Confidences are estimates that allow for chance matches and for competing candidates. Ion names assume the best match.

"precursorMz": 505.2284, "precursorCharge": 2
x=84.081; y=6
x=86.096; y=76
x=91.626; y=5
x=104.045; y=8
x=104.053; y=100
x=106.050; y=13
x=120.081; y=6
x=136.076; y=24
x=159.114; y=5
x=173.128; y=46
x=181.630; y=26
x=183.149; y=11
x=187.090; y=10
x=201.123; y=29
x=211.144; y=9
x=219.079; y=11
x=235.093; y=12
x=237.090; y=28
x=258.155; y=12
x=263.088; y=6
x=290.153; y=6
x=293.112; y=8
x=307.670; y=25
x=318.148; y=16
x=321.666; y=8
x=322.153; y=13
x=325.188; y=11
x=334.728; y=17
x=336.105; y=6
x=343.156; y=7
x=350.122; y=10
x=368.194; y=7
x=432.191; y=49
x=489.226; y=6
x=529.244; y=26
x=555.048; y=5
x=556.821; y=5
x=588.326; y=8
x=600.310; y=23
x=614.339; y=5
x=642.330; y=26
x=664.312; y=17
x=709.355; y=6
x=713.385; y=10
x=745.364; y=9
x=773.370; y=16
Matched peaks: 86.096: L/I immonium; 104.053: M immonium; 106.050: y1; 183.149: internal-PI-CO; 211.144: internal-PI; 219.079: y2-H2O; 235.093: internal-MM-CO; 237.090: y2; 263.088: internal-MM; 290.153: a3; 318.148: b3; 325.188: internal-INP; 350.122: y3-H2O; 368.194: b4-CH4SO; 432.191: b4; 529.244: b5; 642.330: b6; 773.370: b7
Ranked matches:
1. M(+15.99)GINPIMMS (0.99)
Mods: oxidation on M1; Calculated monoisotopic mass: 1008.4442 Da; Matched intensity: 55%; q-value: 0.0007; Stretches of unproven order: M1-I3

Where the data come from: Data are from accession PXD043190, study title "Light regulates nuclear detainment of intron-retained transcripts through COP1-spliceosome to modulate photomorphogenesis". Species sampled: Arabidopsis thaliana. Proteolysis: trypsin. The spectra come from Orbitrap Fusion, and fragmentation was by HCD.